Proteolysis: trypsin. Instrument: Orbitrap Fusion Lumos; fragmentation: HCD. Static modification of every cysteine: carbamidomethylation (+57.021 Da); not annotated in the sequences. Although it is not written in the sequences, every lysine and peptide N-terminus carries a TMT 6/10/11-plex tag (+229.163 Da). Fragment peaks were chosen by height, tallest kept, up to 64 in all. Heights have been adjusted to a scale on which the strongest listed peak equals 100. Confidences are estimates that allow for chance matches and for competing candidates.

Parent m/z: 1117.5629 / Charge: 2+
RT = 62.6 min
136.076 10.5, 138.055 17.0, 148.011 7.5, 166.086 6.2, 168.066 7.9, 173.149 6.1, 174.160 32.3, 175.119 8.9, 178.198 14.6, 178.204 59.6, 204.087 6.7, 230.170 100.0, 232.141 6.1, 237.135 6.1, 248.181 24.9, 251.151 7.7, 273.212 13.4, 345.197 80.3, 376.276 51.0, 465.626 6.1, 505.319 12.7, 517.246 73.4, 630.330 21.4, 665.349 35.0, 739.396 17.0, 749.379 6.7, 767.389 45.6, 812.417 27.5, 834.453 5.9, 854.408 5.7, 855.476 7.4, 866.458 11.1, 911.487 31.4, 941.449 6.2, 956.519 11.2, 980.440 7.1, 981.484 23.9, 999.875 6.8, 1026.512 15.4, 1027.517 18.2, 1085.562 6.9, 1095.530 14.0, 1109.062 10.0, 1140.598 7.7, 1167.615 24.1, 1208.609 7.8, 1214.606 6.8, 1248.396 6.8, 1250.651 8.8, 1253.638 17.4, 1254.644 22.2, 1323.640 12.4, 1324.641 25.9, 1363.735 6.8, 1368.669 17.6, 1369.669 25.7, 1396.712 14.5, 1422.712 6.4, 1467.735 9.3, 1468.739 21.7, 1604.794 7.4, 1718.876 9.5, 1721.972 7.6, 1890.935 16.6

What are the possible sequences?
N[Deamidated]GDLHVDNIDVFCEK
Certainty: 99%

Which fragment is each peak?
intact tag	230.17
b1	345.20
b3	517.25
y1	376.28
b5	767.39
y3	665.35
y5	911.49
y4	812.42
y9 M+1	1369.67
b7	981.48
y8 M+1	1254.64
b4	630.33
y6 M+1	1027.52
y9	1368.67
y8	1253.64
a5	739.40
y6	1026.51
b8	1095.53
y2	505.32
b10	1323.64
b6	866.46
y10	1467.74
b9	1208.61
int LH	251.15
y11	1604.79
b5-H2O	749.38
b11	1422.71
int HV	237.14

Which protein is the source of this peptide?
Probable imidazolonepropionase (Amdhd1, Q9DBA8), residues 221 to 235.

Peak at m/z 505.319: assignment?
Peak at m/z 505.319, assigned y2: the last 2 residues (EK), charge 1+.

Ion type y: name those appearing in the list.
y1, y2, y3, y4, y5, y6, y8, y9, y10 and y11.

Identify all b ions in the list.
b1, b3, b4, b5, b6, b7, b8, b9, b10 and b11.